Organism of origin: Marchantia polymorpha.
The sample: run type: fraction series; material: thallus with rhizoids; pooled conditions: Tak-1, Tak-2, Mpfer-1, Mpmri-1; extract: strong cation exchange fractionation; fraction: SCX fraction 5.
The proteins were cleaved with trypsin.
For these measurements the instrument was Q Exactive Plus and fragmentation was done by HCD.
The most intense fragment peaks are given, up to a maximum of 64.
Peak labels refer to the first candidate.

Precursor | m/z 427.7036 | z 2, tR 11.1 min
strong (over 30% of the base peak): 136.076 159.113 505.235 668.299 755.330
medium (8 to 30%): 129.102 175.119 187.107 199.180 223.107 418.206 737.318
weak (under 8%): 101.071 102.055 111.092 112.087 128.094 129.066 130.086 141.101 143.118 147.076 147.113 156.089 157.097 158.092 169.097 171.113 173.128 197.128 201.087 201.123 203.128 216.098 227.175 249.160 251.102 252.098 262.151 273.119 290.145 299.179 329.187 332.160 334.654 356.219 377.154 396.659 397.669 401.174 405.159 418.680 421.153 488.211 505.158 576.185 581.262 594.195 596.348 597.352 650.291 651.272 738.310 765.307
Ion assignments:
y1 +R 175.119
y2 +D 290.145
y3 +Q 418.206
y4 +S 505.235
y5 +Y 668.299
y5^2+ 334.654
y6 +S 755.330
b2 +VS 187.107
y1-NH3 158.092
y2-NH3 273.119
y3-NH3 401.174
y4-NH3 488.211
y5-H2O 650.291
y5-NH3 651.272
y6-H2O 737.318
y6-NH3 738.310
b2-H2O 169.097
b3-H2O 332.160
a2 159.113
int. SQ 216.098
int. SY-CO 223.107
int. SY 251.102
imm. Q 101.071
imm. R-NH3 112.087
imm. Y 136.076
First choice: VSYSQDR (99%)
Modifications: none
Theoretical neutral mass: 853.3930 Da
Precursor mass error: -0.4 ppm
Share of listed intensity explained: 75%
Bonds covered: 6 of 6
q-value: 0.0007
Protein: Uncharacterized protein (AXG93_815s1090, A0A176W049)
Position in protein: 44-50
Species: Marchantia polymorpha
Precursor neutral mass: 853.393 Da